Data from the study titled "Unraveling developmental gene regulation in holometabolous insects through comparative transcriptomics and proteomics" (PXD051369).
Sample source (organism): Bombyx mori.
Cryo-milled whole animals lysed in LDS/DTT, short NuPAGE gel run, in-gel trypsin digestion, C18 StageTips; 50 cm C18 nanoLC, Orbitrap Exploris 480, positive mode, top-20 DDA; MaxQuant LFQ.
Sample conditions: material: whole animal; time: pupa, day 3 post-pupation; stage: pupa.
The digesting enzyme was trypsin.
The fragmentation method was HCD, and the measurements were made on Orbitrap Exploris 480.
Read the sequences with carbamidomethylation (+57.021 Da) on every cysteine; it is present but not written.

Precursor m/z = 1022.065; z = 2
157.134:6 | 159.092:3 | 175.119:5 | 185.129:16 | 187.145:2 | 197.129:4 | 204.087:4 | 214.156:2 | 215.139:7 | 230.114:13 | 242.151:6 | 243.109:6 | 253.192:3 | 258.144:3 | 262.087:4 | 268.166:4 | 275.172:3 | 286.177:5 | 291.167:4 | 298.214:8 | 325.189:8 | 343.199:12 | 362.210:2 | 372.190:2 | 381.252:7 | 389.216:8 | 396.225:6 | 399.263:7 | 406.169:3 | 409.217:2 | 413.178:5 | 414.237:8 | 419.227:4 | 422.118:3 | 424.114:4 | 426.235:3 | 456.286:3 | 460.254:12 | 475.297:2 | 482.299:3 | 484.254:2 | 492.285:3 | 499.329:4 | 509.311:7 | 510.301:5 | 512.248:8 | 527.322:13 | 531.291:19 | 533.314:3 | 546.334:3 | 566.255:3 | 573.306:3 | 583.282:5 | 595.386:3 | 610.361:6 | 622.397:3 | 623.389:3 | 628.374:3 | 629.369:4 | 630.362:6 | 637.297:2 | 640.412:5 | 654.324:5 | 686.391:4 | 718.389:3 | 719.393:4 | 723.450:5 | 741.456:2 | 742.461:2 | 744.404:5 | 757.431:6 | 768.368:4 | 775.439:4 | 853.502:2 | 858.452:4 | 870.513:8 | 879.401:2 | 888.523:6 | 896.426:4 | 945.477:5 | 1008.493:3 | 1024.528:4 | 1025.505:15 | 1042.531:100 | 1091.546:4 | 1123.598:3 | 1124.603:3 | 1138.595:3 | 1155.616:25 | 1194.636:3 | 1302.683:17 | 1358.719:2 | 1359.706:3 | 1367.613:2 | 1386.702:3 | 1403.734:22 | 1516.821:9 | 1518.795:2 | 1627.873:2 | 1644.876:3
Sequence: IALTQLTFLPSNNVAANQK (prob. 99%)
Modified residues: none
Explained intensity: 74%
Backbone bonds with an ion: 16 of 18
Protein: 26S proteasome non-ATPase regulatory subunit 8 (101737946, A0A8R2AKH9)
Residues: 37-55
Protein's organism: Bombyx mori
Assigned peaks: a2 157.134, b2 185.129, int(LT-CO) 187.145, int(LT-H2O) 197.129, int(QL-CO) 214.156, int(LT) 215.139, int(TQ) 230.114, int(QL) 242.151, int(NQ) 243.109, y2-NH3 258.144, int(ALT-H2O) 268.166, y2 275.172, int(ALT) 286.177, b3 298.214, int(LTQ-H2O) 325.189, int(LTQ) 343.199, int(LTF) 362.210, y3-NH3 372.190, b4-H2O 381.252, y3 389.216, b4 399.263, int(PSNN) 413.178, int(ALTQ) 414.237, int(LTQL) 456.286, y4 460.254, int(LTFL) 475.297, a5 499.329, b5-H2O 509.311, int(PSNNV) 512.248, b5 527.322, y5 531.291, int(PSNNVA) 583.282, b6-H2O 622.397, y6 630.362, b6 640.412, b7-H2O 723.450, b7 741.456, y7 744.404, y8 858.452, b8-H2O 870.513, b8 888.523, y9 945.477, y10-H2O 1024.528, y10-NH3 1025.505, y10 1042.531, y11-NH3 1138.595, y11 1155.616, y12 1302.683, y13-NH3 1386.702, y13 1403.734, y14 1516.821, y15 1644.876